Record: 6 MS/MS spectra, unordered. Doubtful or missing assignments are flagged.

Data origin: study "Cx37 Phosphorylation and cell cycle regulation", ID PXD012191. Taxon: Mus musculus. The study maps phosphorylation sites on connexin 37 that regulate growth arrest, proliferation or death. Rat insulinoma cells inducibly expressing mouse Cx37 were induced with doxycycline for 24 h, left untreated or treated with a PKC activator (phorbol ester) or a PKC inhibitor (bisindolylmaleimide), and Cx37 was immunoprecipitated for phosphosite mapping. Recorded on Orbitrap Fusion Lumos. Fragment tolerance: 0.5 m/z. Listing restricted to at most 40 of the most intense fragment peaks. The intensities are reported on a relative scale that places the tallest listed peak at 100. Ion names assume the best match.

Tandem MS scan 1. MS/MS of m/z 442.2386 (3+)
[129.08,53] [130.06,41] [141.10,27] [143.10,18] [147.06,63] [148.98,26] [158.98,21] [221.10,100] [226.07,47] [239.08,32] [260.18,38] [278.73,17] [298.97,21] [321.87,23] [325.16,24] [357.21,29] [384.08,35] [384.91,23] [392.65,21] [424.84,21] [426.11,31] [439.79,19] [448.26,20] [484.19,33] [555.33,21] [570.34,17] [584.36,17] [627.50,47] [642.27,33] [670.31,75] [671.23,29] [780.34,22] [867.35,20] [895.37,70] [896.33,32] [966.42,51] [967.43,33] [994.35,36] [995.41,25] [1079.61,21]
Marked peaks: y1-H2O at 129.08 | y1 at 147.06 | b2-H2O at 226.07 | y2 at 260.18 | b6++ at 321.87 | b3 at 357.21 | y8++ at 484.19 | y5-H3PO4 at 584.36 | b6 at 642.27 | y6-NH3 or b7-H2O at 780.34 | b8-H3PO4 at 867.35 | b10-H3PO4 at 1079.61
Proposed peptides: {"KDLIGDRS[+79.9663]VLK at M+1": "near certain, 99%"}
Modifications: phosphorylation on S8
Theoretical neutral mass: 1322.6959 Da
Share of listed intensity explained: 30%

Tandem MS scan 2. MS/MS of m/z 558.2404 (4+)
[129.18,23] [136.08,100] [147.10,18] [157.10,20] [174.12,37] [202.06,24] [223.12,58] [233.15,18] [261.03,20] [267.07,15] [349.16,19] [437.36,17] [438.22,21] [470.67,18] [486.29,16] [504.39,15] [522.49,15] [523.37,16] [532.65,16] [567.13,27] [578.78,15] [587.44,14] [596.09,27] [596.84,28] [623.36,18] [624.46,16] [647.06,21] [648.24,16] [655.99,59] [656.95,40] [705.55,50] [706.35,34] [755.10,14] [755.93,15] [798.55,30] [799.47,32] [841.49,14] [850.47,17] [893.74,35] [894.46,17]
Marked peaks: y1-H2O at 129.18 | y1 at 147.10 | a2 at 174.12 | b2 at 202.06 | b3++ at 223.12 | y3 at 349.16 | y12+++ at 470.67 | y4 at 486.29 | y14+++ at 532.65 | y15+++ at 567.13 | y10++ at 587.44 | y16+++ at 596.09 | y5 at 623.36 | y11++ at 655.99 | y12++ at 705.55 | y13++ at 755.10 | y14++ at 798.55 | y16++ at 893.74
Proposed peptides: {"NSY[+79.9663]SCSVVHEGLHNHHTTK": "likely, 65%", "NSYS[+79.9663]CSVVHEGLHNHHTTK": "long shot, 15%", "NS[+79.9663]YSCSVVHEGLHNHHTTK": "long shot, 15%"}

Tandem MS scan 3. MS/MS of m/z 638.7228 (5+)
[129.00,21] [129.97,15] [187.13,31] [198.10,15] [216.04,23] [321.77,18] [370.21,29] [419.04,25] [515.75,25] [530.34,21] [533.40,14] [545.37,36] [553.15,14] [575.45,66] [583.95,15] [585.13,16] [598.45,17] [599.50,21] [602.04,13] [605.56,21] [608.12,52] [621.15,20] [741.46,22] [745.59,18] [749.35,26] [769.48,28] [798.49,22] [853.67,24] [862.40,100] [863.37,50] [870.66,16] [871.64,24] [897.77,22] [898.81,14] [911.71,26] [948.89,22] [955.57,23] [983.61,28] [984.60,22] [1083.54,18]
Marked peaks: nothing assigned
Proposed peptides: no reliable match

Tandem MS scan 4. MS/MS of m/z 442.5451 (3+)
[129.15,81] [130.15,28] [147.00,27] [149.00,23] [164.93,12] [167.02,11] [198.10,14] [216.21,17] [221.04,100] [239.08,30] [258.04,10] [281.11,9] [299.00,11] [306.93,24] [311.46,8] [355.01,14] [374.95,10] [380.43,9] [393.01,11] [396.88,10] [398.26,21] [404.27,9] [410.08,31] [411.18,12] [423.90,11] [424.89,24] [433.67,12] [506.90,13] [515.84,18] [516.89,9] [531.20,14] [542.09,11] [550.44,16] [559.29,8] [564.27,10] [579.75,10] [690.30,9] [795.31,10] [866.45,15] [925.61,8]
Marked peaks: y1-H2O at 129.15 | y1 at 147.00 | b2-H3PO4 at 167.02 | b6-H3PO4++ at 311.46 | b7-H3PO4++ or y10+++ at 355.01 | b8-H3PO4++ at 398.26 | precursor-H3PO4+++ at 410.08 | b9-H3PO4++ at 433.67 | y10++ at 531.20 | y11++ at 579.75 | b8-H3PO4 at 795.31 | b9-H3PO4 at 866.45
Proposed peptides: {"S[+79.9663]PSRPNSSASKK": "toss-up, 55%", "KS[+79.9663]PSRPNSSASK": "toss-up, 40%"}

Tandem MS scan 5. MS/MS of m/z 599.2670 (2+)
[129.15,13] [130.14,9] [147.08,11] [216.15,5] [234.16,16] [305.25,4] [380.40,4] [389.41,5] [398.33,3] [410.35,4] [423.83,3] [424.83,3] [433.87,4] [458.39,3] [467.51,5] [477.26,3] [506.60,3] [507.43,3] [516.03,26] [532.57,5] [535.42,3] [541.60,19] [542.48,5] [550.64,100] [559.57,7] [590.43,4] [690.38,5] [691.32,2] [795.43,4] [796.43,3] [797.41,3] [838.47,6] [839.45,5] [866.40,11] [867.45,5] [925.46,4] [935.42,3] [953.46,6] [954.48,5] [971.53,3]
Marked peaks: y1-H2O at 129.15 | y1 at 147.08 | y2-H2O at 216.15 | y2 at 234.16 | y3 at 305.25 | b8-H3PO4++ at 398.33 | b4-H3PO4 at 410.35 | y8++ at 423.83 | b9-H3PO4++ at 433.87 | b10-H3PO4++ at 477.26 | b5-H3PO4 at 507.43 | y10++ at 516.03 | precursor-H3PO4++ at 550.64 | precursor-H2O++ at 590.43 | y7 at 690.38 | b8-H3PO4 at 795.43 | b8-H3PO4 isotope at 796.43 | b9-H3PO4 at 866.40 | b9-H3PO4 isotope at 867.45 | b10-H3PO4 at 953.46
Proposed peptides: {"S[+79.9663]PSRPNSSASK": "likely, 75%", "SPS[+79.9663]RPNSSASK": "long shot, 20%"}
Protein: Gap junction alpha-4 protein (Gja4, P28235)
Species: Mus musculus

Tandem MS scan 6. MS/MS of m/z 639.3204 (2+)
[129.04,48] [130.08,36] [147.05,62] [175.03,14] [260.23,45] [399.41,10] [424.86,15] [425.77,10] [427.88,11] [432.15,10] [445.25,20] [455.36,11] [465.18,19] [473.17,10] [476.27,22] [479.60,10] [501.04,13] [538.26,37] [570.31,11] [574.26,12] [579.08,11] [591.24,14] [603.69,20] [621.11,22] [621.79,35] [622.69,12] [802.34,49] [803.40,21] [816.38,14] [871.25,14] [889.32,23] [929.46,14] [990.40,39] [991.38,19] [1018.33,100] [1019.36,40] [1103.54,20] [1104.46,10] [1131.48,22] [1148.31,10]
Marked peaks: nothing assigned
Proposed peptides: unassigned